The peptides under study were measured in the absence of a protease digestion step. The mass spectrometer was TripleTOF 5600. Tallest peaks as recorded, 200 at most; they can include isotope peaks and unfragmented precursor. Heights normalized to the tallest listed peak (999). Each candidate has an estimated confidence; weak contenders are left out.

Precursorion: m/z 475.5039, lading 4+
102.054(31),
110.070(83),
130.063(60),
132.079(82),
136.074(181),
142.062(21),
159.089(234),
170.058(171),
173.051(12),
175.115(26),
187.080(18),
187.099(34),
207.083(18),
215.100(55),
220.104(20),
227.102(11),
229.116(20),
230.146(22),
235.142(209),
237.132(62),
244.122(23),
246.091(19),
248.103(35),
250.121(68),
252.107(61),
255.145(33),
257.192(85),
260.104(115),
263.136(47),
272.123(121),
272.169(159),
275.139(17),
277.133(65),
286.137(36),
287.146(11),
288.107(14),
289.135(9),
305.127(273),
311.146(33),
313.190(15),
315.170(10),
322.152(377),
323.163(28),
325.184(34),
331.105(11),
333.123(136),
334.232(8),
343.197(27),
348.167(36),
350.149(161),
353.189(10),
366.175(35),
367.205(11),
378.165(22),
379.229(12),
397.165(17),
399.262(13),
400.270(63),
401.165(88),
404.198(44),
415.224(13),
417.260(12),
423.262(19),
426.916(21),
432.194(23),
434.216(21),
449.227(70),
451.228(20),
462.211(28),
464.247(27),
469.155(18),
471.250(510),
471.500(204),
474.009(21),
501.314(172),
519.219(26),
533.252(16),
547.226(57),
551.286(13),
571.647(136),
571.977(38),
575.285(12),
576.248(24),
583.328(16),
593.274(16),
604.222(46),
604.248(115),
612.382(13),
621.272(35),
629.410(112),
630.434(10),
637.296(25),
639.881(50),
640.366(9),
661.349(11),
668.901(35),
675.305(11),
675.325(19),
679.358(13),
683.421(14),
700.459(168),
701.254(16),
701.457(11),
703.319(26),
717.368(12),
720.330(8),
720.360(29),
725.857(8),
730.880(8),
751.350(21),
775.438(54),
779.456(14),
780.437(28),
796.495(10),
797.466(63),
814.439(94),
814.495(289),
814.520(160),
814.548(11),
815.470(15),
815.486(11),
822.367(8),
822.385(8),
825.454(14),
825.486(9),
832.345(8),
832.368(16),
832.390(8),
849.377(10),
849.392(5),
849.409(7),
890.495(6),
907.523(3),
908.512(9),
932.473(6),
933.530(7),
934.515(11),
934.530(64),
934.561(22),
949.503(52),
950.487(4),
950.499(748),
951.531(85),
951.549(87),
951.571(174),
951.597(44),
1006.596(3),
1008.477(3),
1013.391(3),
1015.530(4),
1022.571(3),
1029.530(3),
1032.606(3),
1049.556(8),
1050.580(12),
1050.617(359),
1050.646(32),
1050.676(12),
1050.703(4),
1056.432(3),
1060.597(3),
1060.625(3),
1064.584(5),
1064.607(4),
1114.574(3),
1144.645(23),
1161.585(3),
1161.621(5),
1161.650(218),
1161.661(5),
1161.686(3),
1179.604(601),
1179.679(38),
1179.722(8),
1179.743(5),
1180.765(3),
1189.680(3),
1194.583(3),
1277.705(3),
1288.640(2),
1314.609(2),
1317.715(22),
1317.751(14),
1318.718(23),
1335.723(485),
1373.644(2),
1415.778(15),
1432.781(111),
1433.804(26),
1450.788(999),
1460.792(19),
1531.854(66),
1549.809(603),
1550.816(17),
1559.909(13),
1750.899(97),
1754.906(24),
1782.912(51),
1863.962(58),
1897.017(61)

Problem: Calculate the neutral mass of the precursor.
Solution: 1897.986 Da, the result of (m/z minus 1.00728) times 4.

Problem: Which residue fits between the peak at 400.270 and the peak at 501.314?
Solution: Delta = 101.044; match: threonine (T) (residue mass 101.048).

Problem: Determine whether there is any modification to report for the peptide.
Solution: None.

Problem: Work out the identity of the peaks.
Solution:
102.054 → Imm-E
110.070 → Imm-H
136.074 → Imm-Y
159.089 → Imm-W
175.115 → y1
215.100 → internal VD
229.116 → internal VE
235.142 → internal YV-28
237.132 → internal VH
252.107 → internal HN
255.145 → y2-17
263.136 → internal YV
272.123 → internal VDG
272.169 → y2
286.137 → internal GVE
322.152 → a2
348.167 → internal EVH-18
350.149 → b2
366.175 → internal EVH
378.165 → internal YVD
400.270 → y3
401.165 → internal DGVE
426.916 → y11(3+)
449.227 → b3
471.250 → p-17(4+)
471.500 → p-17(4+) M+1
501.314 → y4
571.647 → y15(3+)
571.977 → y15(3+) M+1
593.274 → a5
612.382 → y5-17
621.272 → b5
629.410 → y5
639.881 → y11(2+)
683.421 → y6-17
700.459 → y6
701.457 → y6 M+1
717.368 → y13-17(2+)
720.360 → b6
775.438 → y14(2+)
796.495 → y7-18
797.466 → y7-17
814.439 → b14(2+)
814.495 → y7
849.377 → b7
933.530 → y8-18
934.530 → y8-17
951.549 → y8
1032.606 → y9-18
1050.617 → y9
1161.650 → y10-18
1179.679 → y10
1317.715 → y12-18
1318.718 → y12-17
1335.723 → y12
1432.781 → y13-18
1433.804 → y13-17
1450.788 → y13
1531.854 → y14-18
1549.809 → y14
1550.816 → y14 M+1

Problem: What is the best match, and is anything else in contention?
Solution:
1. WYVDGVEVHNAKTKPR (0.99)